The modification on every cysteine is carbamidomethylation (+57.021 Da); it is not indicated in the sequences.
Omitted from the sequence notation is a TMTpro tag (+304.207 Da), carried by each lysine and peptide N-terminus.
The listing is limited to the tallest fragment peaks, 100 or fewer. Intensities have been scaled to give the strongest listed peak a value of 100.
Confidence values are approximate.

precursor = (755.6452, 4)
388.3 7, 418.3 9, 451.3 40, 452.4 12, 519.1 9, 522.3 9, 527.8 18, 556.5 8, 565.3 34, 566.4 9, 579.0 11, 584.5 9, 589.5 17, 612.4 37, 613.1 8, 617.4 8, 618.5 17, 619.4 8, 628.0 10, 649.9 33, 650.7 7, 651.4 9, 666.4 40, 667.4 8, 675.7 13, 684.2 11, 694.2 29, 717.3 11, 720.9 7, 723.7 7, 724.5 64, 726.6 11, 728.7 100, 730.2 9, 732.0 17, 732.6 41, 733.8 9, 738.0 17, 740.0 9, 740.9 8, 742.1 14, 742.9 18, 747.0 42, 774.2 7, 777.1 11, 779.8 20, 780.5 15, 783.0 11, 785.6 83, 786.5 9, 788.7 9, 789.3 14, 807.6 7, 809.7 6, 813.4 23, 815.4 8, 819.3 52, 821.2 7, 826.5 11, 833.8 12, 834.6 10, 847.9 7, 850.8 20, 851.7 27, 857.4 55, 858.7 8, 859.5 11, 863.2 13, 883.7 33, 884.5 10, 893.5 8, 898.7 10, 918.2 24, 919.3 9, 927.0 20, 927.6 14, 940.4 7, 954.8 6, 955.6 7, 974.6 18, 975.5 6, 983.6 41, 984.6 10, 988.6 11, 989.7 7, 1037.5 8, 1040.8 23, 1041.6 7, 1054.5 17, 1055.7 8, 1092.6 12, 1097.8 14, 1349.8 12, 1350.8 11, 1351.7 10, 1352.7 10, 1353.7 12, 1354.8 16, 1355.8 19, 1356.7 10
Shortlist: {"EVHYHGEPISVNVSINNCTNK": "99%"}
Modifications: only the fixed ones; Formula: C118[13C]14H209N33[15N]4O41S; Monoisotopic mass: 3018.5478 Da; Mass error: +1.3 ppm; Explained intensity: 33%; Backbone bonds with an ion: 11 of 20; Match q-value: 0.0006; Protein's organism: Homo sapiens; Precursor neutral mass: 3018.552 Da
Marked peaks:
451.3 → y1
565.3 → y2
666.4 → y3
826.5 → y4
940.4 → y5
1054.5 → y6
584.5 → y7²⁺
1353.7 → y9
579.0 → b7²⁺
777.1 → b11²⁺
883.7 → b13²⁺
927.0 → b14²⁺
983.6 → b15²⁺
1040.8 → b16²⁺
1097.8 → b17²⁺
785.6 → b18³⁺
819.3 → b19³⁺
857.4 → b20³⁺
1037.5 → y6-NH3
815.4 → b4-H2O
452.4 → y1 isotope
566.4 → y2 isotope
667.4 → y3 isotope
1055.7 → y6 isotope

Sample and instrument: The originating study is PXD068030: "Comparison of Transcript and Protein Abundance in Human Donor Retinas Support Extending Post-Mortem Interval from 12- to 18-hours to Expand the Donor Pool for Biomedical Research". Source species: Homo sapiens. Recorded for this sample: material: retina (macular punch inferior to fovea); mixed in multiplex: post-mortem interval 12 h and 18 h, 7 donors; fraction: high pH fraction 24% acetonitrile. The digesting enzyme was trypsin. Recorded with CID fragmentation (instrument: Orbitrap Eclipse). Fragment masses are of low resolution, good to about 0.5 m/z.